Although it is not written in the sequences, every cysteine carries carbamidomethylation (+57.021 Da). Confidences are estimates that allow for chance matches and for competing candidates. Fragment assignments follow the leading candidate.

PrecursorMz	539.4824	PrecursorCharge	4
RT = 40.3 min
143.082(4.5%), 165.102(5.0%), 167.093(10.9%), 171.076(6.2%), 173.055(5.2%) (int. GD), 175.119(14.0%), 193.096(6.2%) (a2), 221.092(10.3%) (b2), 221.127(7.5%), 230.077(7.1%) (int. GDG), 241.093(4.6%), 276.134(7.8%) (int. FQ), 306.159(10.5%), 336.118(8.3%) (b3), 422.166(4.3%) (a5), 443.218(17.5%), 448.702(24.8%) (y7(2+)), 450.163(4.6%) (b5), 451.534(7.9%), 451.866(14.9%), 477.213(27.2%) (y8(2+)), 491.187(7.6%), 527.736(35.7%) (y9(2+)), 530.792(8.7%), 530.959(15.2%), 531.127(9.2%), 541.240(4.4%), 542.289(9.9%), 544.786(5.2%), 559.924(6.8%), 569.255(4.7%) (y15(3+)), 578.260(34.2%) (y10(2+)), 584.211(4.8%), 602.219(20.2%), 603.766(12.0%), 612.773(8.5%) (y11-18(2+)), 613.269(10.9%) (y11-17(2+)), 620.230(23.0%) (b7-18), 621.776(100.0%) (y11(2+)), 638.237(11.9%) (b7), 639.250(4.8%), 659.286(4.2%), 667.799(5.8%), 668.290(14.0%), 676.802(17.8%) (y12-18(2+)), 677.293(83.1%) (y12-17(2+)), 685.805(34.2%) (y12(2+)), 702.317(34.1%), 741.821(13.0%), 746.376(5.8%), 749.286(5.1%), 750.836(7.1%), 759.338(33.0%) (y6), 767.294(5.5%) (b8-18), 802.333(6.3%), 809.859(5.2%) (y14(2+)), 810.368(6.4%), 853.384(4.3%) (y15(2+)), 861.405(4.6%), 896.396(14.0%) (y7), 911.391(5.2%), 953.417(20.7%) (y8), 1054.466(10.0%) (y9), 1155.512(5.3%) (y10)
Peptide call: YGDGGSTFQSTTGHCVHMRG
Probability: 99%
Competing matches: none in contention
Modifications: only the fixed ones
Elemental formula: C88H131N29O31S2
Precursor error: -0.1 ppm
Intensity explained: 64%
Source protein: Heterogeneous nuclear ribonucleoprotein H (HNRNPH1, P31943)
Position in protein: 276-295
Taxon: Homo sapiens

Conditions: In terms of species, the sample is from Homo sapiens. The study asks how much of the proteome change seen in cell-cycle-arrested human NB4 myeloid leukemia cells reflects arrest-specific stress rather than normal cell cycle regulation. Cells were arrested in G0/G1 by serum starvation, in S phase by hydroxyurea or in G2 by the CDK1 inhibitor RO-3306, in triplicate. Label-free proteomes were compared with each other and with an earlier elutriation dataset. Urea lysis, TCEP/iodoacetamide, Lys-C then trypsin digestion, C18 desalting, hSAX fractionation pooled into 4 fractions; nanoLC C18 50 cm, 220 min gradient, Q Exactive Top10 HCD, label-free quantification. Experimental condition: strain: NB4; material: cells; medium: RPMI-1640; method: label-free nanoLC-MS/MS, Q Exactive, Top10 HCD. Fragmentation = HCD.